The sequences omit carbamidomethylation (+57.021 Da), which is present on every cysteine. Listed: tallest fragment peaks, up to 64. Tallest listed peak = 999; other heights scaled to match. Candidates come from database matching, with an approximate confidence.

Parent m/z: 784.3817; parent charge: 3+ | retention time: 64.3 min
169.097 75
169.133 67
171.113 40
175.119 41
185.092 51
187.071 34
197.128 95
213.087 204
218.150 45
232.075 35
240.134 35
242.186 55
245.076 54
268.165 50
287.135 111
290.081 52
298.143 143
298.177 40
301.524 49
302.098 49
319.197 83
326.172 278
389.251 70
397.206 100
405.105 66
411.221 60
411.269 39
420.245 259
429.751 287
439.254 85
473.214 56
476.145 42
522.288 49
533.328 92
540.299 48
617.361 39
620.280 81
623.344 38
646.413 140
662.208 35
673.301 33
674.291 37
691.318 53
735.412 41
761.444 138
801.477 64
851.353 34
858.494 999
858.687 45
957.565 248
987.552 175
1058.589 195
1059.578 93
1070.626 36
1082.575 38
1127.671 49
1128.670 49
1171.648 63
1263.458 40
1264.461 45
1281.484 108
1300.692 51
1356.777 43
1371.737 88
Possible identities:
#1 TGQWFACEDEGIVPDLITTAK (0.99)
Modifications: only the fixed ones; Error: +3.5 ppm; Matched intensity: 71%; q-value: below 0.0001; Organism: Streptomyces peucetius; Residues the ladder does not order: T1-Q3, D9-E10, A20-K21
What each peak is:
internal-VP-CO 169.133
internal-GI 171.113
internal-PD-CO 185.092
internal-EG 187.071
internal-VP 197.128
internal-PD 213.087
y2+ 218.150
internal-AC 232.075
internal-ED 245.076
b3+ 287.135
internal-CE 290.081
internal-DEG 302.098
y3+ 319.197
internal-PDL 326.172
internal-CED 405.105
y4+ 420.245
y8++ 429.751
internal-PDLI 439.254
b4+ 473.214
internal-ACED 476.145
y5+ 533.328
internal-PDLIT 540.299
b5+ 620.280
y6+ 646.413
b6-H2O+ 673.301
b6-NH3+ 674.291
b6+ 691.318
y7+ 761.444
b7+ 851.353
y8+ 858.494
y9+ 957.565
y11+ 1127.671
y11+ M+1 1128.670
b11-H2O+ 1263.458
b11-NH3+ 1264.461
b11+ 1281.484
y13+ 1371.737

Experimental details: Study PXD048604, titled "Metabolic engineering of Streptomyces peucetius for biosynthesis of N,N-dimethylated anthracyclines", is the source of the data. Taxon: Streptomyces peucetius subsp. caesius. For digestion, trypsin was used. Acquired on Q Exactive HF with HCD.